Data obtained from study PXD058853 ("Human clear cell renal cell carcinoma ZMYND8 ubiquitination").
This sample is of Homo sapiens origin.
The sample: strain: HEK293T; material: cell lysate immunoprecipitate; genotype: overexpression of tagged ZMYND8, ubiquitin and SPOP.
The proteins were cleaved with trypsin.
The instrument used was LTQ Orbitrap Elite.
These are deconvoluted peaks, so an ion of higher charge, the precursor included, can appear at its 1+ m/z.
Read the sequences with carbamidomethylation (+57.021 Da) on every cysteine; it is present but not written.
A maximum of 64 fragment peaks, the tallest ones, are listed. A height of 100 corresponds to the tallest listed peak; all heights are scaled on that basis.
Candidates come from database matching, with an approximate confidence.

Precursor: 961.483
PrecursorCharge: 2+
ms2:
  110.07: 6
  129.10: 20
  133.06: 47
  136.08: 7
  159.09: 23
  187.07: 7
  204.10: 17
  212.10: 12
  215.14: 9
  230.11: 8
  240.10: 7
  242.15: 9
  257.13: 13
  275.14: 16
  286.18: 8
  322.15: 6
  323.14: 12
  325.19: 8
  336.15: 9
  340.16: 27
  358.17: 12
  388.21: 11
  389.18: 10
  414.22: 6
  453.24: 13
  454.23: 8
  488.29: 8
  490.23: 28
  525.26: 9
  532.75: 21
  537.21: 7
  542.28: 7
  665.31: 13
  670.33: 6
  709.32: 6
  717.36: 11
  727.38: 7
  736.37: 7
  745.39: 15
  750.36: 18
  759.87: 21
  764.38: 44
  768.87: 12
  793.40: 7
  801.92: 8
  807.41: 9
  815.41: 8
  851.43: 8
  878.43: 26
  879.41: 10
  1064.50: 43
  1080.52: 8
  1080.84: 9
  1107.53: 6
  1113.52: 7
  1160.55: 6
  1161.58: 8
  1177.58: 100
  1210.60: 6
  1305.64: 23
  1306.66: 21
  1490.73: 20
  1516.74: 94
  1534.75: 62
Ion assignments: 133.06 = y1 +N, 204.10 = y2 +A, 275.14 = y3 +A, 745.39 = y7, 665.31 = b5, 764.38 = b6 +V, 878.43 = b7 +N, 1064.50 = b8 +W, 532.75 = b8^2, 1177.58 = b9 +I, 1305.64 = b10 +Q, 717.36 = b11^2 +Q, 1534.75 = b12 +T, 187.07 = y2-NH3, 257.13 = y3-H2O, 727.38 = y7-H2O, 1160.55 = b9-NH3, 1516.74 = b12-H2O, 815.41 = b13-H2O^2, 851.43 = b14-NH3^2, 212.10 = internal QT-H2O, 215.14 = internal TI, 230.11 = internal QT, 242.15 = internal IQ, 286.18 = internal TIA, 340.16 = internal QQT-H2O, 358.17 = internal QQT, 537.21 = internal VCNY, 136.08 = immonium Y, 159.09 = immonium W
Possible sequences:
  KVCNYVNWIQQTIAAN - 0.90
  KVNCYVNWIQQTIAAN - 0.05
Modified residues: only the fixed ones; Formula: C85H132N24O25S; Monoisotopic mass: 1920.9516 Da; Cleavages seen: 11 of 15; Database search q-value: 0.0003; Measured neutral mass: 1920.951 Da; Cleavage: one end was not made by the enzyme